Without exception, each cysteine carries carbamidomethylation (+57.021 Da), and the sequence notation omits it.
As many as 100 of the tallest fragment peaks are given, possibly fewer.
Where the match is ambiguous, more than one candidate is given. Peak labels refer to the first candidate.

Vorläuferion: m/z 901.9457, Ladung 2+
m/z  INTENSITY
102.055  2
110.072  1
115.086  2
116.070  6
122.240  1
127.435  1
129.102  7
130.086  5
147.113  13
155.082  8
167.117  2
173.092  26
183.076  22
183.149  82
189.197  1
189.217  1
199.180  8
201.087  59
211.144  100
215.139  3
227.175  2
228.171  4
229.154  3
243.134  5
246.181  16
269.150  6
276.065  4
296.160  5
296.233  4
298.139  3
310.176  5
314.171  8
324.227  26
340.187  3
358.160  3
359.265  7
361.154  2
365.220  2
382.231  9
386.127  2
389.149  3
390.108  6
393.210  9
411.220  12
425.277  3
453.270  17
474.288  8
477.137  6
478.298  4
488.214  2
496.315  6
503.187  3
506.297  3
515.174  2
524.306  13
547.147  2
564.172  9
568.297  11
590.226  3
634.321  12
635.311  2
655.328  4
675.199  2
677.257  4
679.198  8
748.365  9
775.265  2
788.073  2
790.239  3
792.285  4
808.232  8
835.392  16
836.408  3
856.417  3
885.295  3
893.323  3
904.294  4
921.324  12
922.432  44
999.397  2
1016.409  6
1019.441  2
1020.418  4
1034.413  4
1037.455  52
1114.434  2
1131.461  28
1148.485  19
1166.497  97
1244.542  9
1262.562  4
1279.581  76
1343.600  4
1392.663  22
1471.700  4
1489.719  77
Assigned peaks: 147.113 is y1 +K, 246.181 is y2 +V, 359.265 is y3 +I, 474.288 is y4 +D, 634.321 is y5 +C, 748.365 is y6 +N, 835.392 is y7 +S, 922.432 is y8 +S, 1037.455 is y9 +D, 1166.497 is y10 +E, 1279.581 is y11 +I, 1392.663 is y12 +L, 1489.719 is y13 +P, 201.087 is b2 +EA, 314.171 is b3 +L, 411.220 is b4 +P, 524.306 is b5 +L, 129.102 is y1-H2O, 130.086 is y1-NH3, 228.171 is y2-H2O, 229.154 is y2-NH3, 1019.441 is y9-H2O, 1148.485 is y10-H2O, 1262.562 is y11-NH3, 1471.700 is y13-H2O, 183.076 is b2-H2O, 296.160 is b3-H2O, 393.210 is b4-H2O, 506.297 is b5-H2O, 102.055 is a1, 173.092 is a2, 496.315 is a5, 183.149 is LP-CO internal, 199.180 is LI-CO internal, 211.144 is LP internal, 215.139 is IE-CO internal, 227.175 is LI internal, 243.134 is IE internal, 276.065 is CD internal, 324.227 is LPL internal, 358.160 is IED internal, 389.149 is CDI internal, 390.108 is NCD internal, 453.270 is PLIE internal, 477.137 is SNCD internal, 488.214 is CDIV internal, 503.187 is NCDI internal, 568.297 is PLIED internal, 655.328 is PLIEDS internal
Putative peptide: EALPLIEDSSNCDIVK
Estimated probability: 0.99
Modified residues: only the fixed ones
Elemental formula: C76H127N19O29S
Monoisotopic mass: 1801.8768 Da
Error: +0.0 ppm
Intensity explained: 82%
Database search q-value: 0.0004
Precursor neutral mass: 1801.877 Da
Residues the ladder does not order: E1-A2

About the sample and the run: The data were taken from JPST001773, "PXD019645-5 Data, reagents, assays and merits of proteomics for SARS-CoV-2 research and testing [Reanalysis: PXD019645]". The protein sample was treated with trypsin for digestion. The data come from Orbitrap Fusion Lumos.